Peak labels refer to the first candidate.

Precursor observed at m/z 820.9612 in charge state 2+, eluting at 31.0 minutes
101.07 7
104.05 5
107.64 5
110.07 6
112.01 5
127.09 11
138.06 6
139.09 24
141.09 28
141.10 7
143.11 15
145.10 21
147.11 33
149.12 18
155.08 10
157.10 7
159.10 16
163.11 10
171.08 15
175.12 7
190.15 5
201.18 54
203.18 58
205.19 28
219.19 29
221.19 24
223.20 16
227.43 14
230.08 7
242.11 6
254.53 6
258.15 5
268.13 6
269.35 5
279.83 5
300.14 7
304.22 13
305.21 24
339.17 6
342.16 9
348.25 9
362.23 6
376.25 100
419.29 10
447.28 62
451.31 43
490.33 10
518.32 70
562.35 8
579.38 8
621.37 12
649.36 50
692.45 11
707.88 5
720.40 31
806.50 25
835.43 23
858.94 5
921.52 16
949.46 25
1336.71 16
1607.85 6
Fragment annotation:
m/z 451.31: y1 +K(+304.21)
m/z 579.38: y2 +Q
m/z 692.45: y3 +L
m/z 806.50: y4 +N
m/z 921.52: y5 +N(+0.98)
m/z 376.25: b1 +(+304.21)-A
m/z 447.28: b2 +A
m/z 518.32: b3 +A
m/z 649.36: b4 +M
m/z 720.40: b5 +A
m/z 835.43: b6 +N(+0.98)
m/z 949.46: b7 +N
m/z 562.35: y2-NH3
m/z 348.25: a1
m/z 419.29: a2
m/z 490.33: a3
m/z 621.37: a4
m/z 230.08: int N(+0.98)N
m/z 101.07: Imm-Q
m/z 104.05: Imm-M
m/z 305.21: intact tag
Candidates, best first:
  (+304.21)-AAAMAN(+0.98)NLQK(+304.21) (very high)
Mods: an iTRAQ 8-plex tag on the N-terminus, deamidation on N6 and an iTRAQ 8-plex tag on K10 | Molecular formula: C56[13C]14H121N19[15N]2O21S | Calculated monoisotopic mass: 1639.9177 Da | Share of listed intensity explained: 49% | Residues whose order the peaks leave open: none

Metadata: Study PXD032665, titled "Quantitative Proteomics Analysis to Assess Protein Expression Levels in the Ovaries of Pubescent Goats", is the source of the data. The biological source of the sample is Capra hircus. Sample conditions: strain: Anhui white goat; material: ovary; itraq mix: prepubertal and pubertal ovaries. The digestion used trypsin. The mass spectrometer was Q Exactive HF.